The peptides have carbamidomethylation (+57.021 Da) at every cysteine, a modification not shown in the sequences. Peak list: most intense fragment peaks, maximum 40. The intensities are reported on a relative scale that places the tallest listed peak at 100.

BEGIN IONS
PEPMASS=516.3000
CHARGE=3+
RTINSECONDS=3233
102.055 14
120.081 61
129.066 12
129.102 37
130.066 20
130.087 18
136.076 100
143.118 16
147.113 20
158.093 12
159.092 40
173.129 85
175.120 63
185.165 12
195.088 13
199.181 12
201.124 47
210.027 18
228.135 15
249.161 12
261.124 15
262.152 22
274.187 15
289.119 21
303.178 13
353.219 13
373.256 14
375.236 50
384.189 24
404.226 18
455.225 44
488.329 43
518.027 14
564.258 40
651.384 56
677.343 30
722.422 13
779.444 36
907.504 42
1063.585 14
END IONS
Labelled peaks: {"175.120": "y1+", "262.152": "y2+", "375.236": "y3+", "651.384": "y5+", "722.422": "y6+", "779.444": "y7+", "907.504": "y9+", "1063.585": "y11+", "201.124": "b2+", "158.093": "y1-NH3+", "353.219": "b4-H2O+", "173.129": "a2+", "129.066": "internal GA", "228.135": "internal GIG", "136.076": "immonium Y"}
Top candidate: SIIGIGVGAGAYILSR, probability 90%
Precursor error: -6.3 ppm
Explained intensity: 50%
Taxon: Homo sapiens
Residues whose order the peaks leave open: S1-I2, I3-I5, G6-V7, G8-A9, Y12-I13

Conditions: This one is from Homo sapiens. Cleaved with trypsin. The technique used to fragment the peptides was HCD.